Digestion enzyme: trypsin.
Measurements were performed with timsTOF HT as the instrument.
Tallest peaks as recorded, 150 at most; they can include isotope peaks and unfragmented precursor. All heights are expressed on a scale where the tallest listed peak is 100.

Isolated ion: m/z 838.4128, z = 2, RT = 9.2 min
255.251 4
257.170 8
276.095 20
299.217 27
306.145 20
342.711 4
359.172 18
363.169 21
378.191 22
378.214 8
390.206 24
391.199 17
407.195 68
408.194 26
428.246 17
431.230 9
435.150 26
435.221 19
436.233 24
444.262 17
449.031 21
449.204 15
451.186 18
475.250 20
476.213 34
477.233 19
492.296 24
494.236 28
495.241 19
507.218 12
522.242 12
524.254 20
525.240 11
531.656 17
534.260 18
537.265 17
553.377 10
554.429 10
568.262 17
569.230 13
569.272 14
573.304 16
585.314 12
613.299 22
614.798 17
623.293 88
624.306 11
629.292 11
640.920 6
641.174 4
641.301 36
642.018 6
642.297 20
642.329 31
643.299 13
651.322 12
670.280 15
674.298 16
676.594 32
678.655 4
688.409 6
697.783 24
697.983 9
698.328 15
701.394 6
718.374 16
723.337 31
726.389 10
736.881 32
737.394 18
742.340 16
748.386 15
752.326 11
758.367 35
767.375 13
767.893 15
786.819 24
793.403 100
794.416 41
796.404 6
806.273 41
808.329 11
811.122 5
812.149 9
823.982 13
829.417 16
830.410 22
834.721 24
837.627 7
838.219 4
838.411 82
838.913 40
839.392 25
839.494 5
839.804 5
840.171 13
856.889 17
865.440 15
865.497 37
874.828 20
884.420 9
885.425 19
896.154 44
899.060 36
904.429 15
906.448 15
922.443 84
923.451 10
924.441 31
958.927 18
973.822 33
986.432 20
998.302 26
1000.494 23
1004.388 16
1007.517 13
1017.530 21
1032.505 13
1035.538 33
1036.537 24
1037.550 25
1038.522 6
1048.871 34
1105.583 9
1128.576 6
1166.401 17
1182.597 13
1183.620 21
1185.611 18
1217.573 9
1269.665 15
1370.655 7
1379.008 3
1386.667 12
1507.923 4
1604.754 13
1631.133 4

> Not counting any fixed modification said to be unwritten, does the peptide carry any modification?
No, nothing to report.

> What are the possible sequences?
AAYTSFLEGITSGGSSK, secure, 99%

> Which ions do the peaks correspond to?
* 378.191 = y(4)
* 435.221 = y(5)
* 522.242 = y(6)
* 623.293 = y(7)
* 793.403 = y(9)
* 922.443 = y(10)
* 1035.538 = y(11)
* 1182.597 = y(12)
* 1370.655 = y(14)
* 767.375 = y(15)(2+)
* 1604.754 = y(16)
* 306.145 = b(3)
* 407.195 = b(4)
* 641.301 = b(6)
* 718.374 = y(8)-18
* 904.429 = y(10)-18
* 1017.530 = y(11)-18
* 758.367 = y(15)-18(2+)
* 476.213 = b(5)-18
* 613.299 = a(6)
* 829.417 = prec-18(2+)
* 838.411 = prec(2+)
* 477.233 = SFLE internal
* 838.913 = prec(2+) iso1
* 923.451 = y(10) iso1
* 1036.537 = y(11) iso1

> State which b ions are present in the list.
b3, b4 and b6.

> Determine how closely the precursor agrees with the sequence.
Theoretical m/z = 838.4123, thus error = +0.6 ppm.